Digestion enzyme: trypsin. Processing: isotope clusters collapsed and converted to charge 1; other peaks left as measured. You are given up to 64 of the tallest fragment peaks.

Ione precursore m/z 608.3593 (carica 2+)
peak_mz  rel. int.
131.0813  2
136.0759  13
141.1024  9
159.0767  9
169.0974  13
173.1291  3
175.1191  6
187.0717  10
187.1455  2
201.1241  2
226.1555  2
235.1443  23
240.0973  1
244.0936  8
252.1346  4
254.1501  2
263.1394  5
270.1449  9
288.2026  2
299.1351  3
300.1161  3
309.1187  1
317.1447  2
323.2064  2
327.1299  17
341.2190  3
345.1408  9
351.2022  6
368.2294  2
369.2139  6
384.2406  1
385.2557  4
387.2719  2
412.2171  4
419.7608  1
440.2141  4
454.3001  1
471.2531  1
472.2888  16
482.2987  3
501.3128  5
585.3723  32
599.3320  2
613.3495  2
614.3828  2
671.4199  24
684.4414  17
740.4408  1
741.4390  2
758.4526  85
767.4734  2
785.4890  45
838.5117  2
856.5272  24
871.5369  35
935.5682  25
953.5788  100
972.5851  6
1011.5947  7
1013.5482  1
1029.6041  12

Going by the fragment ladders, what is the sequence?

The neutral mass calculated from the precursor m/z 608.3593 and charge 2+ is 1214.704 Da.

Here is the y series, read from the C-terminus and starting from water plus a proton (19.018):
y1 175.1191: +156.1013 = R
y2 288.2026: +113.0835 = L/I
y3 385.2557: +97.0531 = P
y4 472.2888: +87.0331 = S
y5 585.3723: +113.0835 = L/I
y6 684.4414: +99.0691 = V
y7 785.4890: +101.0476 = T
y8 856.5272: +71.0382 = A
y9 953.5788: +97.0516 = P
MH+ - last y ion: 262.13 = a gap consistent with V + Y

That gives <262.13>PATVLSPLR; these steps do not settle the rest. Each L may be isoleucine.

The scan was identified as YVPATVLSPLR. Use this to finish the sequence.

262.13 = YV (calculated 262.132)
Total: 1214.702 Da calculated, 1214.704 Da from the precursor.

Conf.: 0.99
Assigned peaks: 136.08 Imm-Y | 141.10 PA-CO internal | 169.10 PA internal | 173.13 TV-CO internal | 175.12 y1 | 201.12 TV internal | 235.14 a2 | 252.13 PAT-H2O internal | 263.14 b2 | 270.14 PAT internal | 288.20 y2 | 368.23 y3-NH3 | 369.21 VPAT internal | 384.24 y7-H2O++ | 385.26 y3 | 419.76 y8-H2O++ | 472.29 y4 | 482.30 PATVL internal | 585.37 y5 | 684.44 y6 | 767.47 y7-H2O | 785.49 y7 | 838.51 y8-H2O | 856.53 y8 | 935.57 y9-H2O | 953.58 y9